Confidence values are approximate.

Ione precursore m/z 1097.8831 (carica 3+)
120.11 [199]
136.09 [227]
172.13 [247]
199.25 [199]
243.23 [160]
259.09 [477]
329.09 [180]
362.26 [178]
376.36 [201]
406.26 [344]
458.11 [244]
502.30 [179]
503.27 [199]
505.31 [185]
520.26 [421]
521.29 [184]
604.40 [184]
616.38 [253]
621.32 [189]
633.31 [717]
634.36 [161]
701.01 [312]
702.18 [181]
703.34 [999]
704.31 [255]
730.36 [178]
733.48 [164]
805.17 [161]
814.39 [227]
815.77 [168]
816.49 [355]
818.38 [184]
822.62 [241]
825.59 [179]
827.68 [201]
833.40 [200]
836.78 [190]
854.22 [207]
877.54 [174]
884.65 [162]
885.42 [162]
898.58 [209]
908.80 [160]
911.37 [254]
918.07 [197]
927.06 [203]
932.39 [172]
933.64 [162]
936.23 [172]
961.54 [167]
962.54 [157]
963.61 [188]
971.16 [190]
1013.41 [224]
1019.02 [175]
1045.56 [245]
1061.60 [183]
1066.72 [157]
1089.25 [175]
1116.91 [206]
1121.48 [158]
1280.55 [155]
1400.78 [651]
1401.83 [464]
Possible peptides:
1. (+57.02)-SNFNLVVNDVEYLVEVPEETKIPTENSR, very low, 30%
2. other, medium, 70%
What each peak is:
ion	m/z
imm F	120.11
imm Y	136.09
b2	259.09
y3	376.36
b3	406.26
b4-H2O	502.30
b4-NH3	503.27
y4	505.31
b4	520.26
b4 isotope	521.29
b5-NH3	616.38
b5	633.31
b5 isotope	634.36
y12++	701.01
y6	703.34
y6 isotope	704.31
y7	816.49
y22+++	854.22
y9	1045.56
y19++	1116.91
y22++	1280.55
y12	1400.78
y12 isotope	1401.83

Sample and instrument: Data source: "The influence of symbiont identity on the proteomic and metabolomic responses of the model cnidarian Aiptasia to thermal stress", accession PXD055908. Organism of origin: Exaiptasia diaphana. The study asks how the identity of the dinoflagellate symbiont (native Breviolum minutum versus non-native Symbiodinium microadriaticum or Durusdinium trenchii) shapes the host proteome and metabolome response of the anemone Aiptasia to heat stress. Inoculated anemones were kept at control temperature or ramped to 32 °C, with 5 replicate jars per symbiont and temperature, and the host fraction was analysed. Sample conditions: material: host tissue fraction (symbionts removed). For digestion, trypsin was used. Acquisition: HCD on Orbitrap Fusion Lumos. Fragments were measured at unit resolution, so match them within 0.5 m/z.